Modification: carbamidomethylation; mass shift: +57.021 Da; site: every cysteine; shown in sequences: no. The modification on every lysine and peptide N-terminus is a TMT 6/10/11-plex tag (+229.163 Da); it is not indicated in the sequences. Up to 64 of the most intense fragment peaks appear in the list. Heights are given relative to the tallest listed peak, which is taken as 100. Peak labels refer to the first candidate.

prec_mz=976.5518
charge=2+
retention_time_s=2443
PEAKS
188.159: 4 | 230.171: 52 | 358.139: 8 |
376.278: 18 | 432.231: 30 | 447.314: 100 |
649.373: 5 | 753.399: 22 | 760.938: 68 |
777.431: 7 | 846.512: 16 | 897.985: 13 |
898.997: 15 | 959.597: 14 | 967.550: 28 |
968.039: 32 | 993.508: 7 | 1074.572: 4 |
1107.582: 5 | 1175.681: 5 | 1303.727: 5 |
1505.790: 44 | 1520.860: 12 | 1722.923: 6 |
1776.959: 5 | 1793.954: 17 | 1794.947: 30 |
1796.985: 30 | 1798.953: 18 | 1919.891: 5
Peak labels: cleaved tag (230.17) | y1 (376.28) | b2 (432.23) | y2 (447.31) | y4 (649.37) | b10^2 (753.40) | y10^2 (760.94) | y5 (777.43) | b4 (846.51) | b5 (959.60) | prec-H2O^2 (967.55) | prec-NH3^2 (968.04) | y7 (993.51) | b7 (1175.68) | b8 (1303.73) | b10 (1505.79) | y10 (1520.86)
Best match: SDGKISEQSDAK
Match confidence: high, 99%
Other possibilities: none close
Modified residues: only the fixed ones
Intensity explained: 74%
Cleavages seen: 7 of 11
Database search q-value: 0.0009
Source protein: ATP synthase F(1) complex subunit alpha, mitochondrial (Atp5f1a, Q03265)
Species: Mus musculus
Order not fixed by the main ion series: S1-D2, G3-K4, S6-E7, S9-D10

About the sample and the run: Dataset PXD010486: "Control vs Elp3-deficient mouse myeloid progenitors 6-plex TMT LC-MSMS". The sample originates from Mus musculus. Sample conditions: material: bone marrow myeloid progenitor cells (Lineage- Sca1- Kit+); genotypes mixed: control (Elp3 floxed) and Elp3-deficient (Elp3 floxed vav-iCre), 3 each. Proteolysis: trypsin. Source instrument: Q Exactive.